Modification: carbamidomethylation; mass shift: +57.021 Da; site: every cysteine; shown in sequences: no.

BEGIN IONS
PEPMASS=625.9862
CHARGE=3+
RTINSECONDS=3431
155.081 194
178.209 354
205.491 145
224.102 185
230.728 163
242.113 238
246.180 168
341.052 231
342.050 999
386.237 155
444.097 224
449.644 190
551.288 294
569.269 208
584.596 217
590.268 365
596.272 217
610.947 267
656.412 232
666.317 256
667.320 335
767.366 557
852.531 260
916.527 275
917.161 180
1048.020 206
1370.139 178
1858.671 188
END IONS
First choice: GNPTVEVEVALTDGTFAR - 0.60
Assignments: y7 at 767.37; y5 at 551.29; y6 at 666.32

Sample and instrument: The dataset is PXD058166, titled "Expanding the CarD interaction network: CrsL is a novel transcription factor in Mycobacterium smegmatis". Species: Mycolicibacterium smegmatis. Sample details: material: cells; genotype: wild type (untagged); time: stationary phase (24 h); medium: Middlebrook 7H9 with 0.2% glycerol and 0.05% Tween 80; extract: anti-FLAG immunoprecipitation eluate. The peptides result from digestion with trypsin. For these measurements the instrument was Orbitrap Fusion Lumos and fragmentation was done by HCD.